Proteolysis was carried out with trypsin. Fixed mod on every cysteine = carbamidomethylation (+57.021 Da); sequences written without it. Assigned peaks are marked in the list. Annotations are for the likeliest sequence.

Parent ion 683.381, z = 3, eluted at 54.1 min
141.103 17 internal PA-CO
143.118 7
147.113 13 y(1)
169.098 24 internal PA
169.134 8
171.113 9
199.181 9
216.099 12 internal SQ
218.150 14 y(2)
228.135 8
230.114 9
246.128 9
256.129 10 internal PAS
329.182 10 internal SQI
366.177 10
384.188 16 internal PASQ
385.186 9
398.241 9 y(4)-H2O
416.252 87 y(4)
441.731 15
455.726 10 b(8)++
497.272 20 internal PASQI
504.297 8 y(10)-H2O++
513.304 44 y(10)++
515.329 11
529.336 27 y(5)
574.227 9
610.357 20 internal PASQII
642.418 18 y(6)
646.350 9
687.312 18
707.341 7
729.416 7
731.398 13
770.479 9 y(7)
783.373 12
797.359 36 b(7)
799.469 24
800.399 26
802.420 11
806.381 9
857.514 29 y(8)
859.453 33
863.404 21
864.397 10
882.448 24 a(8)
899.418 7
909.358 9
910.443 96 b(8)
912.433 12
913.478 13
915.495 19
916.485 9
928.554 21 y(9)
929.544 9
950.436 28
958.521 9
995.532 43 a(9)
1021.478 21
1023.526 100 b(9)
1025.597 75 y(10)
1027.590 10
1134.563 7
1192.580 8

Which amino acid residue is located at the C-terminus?
K, lysine.

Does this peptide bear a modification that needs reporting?
Negative.

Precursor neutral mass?
2047.121 Da [(m/z − 1.00728) × 3].

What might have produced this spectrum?
DTGRYGFLLPASQIIPTAK (prob. 90%)

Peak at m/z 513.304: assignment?
m/z 513.304 is assigned as y(10)++, that is, the last 10 residues (PASQIIPTAK), charge 2+.

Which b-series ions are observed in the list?
b7, b8 and b9.